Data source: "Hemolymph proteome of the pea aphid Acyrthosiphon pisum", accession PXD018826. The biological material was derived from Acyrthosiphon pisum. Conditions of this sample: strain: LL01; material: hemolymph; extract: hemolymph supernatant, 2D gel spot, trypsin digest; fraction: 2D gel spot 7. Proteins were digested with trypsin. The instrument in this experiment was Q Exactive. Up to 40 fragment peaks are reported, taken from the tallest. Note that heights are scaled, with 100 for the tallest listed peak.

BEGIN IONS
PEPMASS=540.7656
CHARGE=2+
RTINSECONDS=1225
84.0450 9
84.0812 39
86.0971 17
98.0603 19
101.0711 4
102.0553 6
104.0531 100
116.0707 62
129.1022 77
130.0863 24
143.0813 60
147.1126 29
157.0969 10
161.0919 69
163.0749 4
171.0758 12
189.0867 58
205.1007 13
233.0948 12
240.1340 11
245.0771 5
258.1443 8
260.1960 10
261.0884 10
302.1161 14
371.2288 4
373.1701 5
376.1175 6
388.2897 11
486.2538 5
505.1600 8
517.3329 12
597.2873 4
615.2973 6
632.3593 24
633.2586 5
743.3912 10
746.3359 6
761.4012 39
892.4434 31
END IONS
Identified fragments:
ion	m/z
y1	147.11
y2	260.20
y3	388.29
y4	517.33
y5	632.36
y6	761.40
y7	892.44
b2	189.09
y1-H2O	129.10
y1-NH3	130.09
y6-H2O	743.39
b2-H2O	171.08
b3-H2O	302.12
a2	161.09
internal TM-CO	205.10
internal TM	233.09
internal EK-H2O	240.13
internal ED	245.08
internal EK	258.14
internal ME	261.09
internal EKI	371.23
internal DEK	373.17
internal MED	376.12
internal DEKI	486.25
internal MEDE	505.16
Imm-E-H2O	84.05
Imm-K-NH3	84.08
Imm-L/I	86.10
Imm-E	102.06
Imm-M	104.05
Sequence: STMEDEKIK - 0.99
Elemental formula: C44H77N11O18S
Theoretical neutral mass: 1079.5169 Da
Precursor mass error: -0.2 ppm
Order not fixed by the main ion series: S1-T2